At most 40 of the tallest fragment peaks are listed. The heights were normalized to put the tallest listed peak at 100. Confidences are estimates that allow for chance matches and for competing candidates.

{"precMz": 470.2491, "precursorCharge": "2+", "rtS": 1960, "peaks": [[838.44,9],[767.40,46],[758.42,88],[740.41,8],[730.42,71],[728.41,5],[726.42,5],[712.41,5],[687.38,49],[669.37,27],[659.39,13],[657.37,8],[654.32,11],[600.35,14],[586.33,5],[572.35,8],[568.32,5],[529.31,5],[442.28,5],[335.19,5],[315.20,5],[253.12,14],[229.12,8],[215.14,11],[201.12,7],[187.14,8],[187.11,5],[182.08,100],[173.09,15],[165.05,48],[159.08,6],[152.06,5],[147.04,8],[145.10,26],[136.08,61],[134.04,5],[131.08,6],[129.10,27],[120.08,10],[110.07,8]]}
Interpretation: TAIRSASAY
Reliability: near certain
Competing matches: n/a
Modified residues: none; Molecular formula: C40H66N12O14; Precursor mass error: +1.6 ppm; Cleavages seen: 8 of 8; Organism: Homo sapiens; Measured neutral mass: 938.484 Da; Order not fixed by the main ion series: none
Explained peaks: 131.08 (internal-SA-CO), 136.08 (imm(Y)), 145.10 (a2), 159.08 (internal-SA), 173.09 (b2), 182.08 (y1), 253.12 (y2), 335.19 (b7-H2O++), 442.28 (b4), 529.31 (b5), 572.35 (a6), 600.35 (b6), 654.32 (y6), 659.39 (a7), 669.37 (b7-H2O), 687.38 (b7), 730.42 (a8), 740.41 (b8-H2O), 758.42 (b8), 767.40 (y7), 838.44 (y8)

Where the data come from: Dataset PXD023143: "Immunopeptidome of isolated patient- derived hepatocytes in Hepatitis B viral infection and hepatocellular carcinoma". Organism: Homo sapiens. The sample: extract: HLA-I bound peptides (immunoprecipitation). These peptides were analyzed without prior protease digestion. Run on Orbitrap Fusion Lumos, fragmented with HCD.